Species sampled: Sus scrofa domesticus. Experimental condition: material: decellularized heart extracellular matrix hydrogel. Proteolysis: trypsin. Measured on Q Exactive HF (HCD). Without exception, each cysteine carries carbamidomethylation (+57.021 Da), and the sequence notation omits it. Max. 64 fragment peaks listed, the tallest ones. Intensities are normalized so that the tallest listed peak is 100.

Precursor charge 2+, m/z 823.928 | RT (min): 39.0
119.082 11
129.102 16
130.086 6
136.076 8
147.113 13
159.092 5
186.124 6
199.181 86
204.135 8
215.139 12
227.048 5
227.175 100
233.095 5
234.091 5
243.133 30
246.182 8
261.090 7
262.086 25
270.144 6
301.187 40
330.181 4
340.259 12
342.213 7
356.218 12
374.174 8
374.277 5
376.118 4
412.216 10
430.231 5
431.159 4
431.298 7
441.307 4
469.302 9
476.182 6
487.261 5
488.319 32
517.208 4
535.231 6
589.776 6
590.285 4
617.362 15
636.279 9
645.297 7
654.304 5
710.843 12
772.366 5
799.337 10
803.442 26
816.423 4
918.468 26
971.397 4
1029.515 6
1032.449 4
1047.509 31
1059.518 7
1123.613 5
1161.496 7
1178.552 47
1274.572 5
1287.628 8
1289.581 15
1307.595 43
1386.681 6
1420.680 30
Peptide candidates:
  LLIEMEDWEGGKVK	near certain, 99%
Calculated mass: 1645.8385 Da
Share of listed intensity explained: 75%
Cleavages seen: 12 of 13
Observed mass: 1645.841 Da
Peaks accounted for:
y1-H2O 129.102
y1-NH3 130.086
y1 147.113
immonium W 159.092
int. GK 186.124
a2 199.181
int. IE-CO 215.139
b2 227.175
int. EM-CO 233.095
int. IE 243.133
y2 246.182
int. EM 261.090
b3 340.259
int. GGKV 342.213
int. LIE 356.218
int. IEM 374.174
y3 374.277
int. MED 376.118
int. EDW 431.159
y4 431.298
a4 441.307
b4 469.302
int. LIEM 487.261
y5 488.319
y10(2+) 589.776
y6 617.362
y11-H2O(2+) 645.297
y11(2+) 654.304
y12(2+) 710.843
y7 803.442
y8 918.468
y9 1047.509
y10 1178.552
y11-H2O 1289.581
y11 1307.595
y12 1420.680
Apparently also in the isolation window: TCVDINECLLEPGK, 2+, precursor 824.39. Ions: y2 204.135, b2 262.086, y3 301.187, y4 430.231, b4 476.182, y9 1059.518, y11 1287.628